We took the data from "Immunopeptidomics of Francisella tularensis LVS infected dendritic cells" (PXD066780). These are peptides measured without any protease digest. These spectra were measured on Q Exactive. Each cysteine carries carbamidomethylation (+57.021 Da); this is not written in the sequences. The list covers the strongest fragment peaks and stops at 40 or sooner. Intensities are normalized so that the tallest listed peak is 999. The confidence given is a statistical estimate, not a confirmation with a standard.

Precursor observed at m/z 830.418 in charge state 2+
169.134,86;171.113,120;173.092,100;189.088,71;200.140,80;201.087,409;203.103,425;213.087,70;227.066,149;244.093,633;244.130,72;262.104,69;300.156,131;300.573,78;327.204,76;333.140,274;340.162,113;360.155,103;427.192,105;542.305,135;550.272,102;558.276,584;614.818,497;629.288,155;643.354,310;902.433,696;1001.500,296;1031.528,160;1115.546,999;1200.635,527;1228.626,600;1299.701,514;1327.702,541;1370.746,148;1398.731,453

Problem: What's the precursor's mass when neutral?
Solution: Using (m/z − 1.00728) × 2, the mass is 1658.821 Da.

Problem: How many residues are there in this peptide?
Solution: Residues: 16.

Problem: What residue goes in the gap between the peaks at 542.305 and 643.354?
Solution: The peaks are 101.049 apart, matching threonine (T) with residue mass 101.048.

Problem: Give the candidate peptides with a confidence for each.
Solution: SANRLTGSDVNLVAEN (confidence 99%)

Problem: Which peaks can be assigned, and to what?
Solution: 171.11 int VA; 173.09 int AE-28; 201.09 int AE; 244.09 y2-18; 262.10 y2; 300.16 int VAE; 327.20 int VNL; 333.14 y3; 542.31 b5; 558.28 b11(2+); 614.82 b12(2+); 643.35 b6; 902.43 b9; 1001.50 b10; 1115.55 b11; 1200.64 a12; 1228.63 b12; 1299.70 a13; 1327.70 b13; 1370.75 a14; 1398.73 b14

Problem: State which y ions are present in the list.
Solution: y2 and y3.

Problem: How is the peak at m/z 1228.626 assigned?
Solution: The peak at m/z 1228.626 is the ion b12, which here means the first 12 residues (SANRLTGSDVNL), charge 1+.

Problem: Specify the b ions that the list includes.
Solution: b5, b6, b9, b10, b11, b12, b13 and b14.

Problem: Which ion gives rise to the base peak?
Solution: m/z 1115.546: b11, the first 11 residues (SANRLTGSDVN), charge 1+.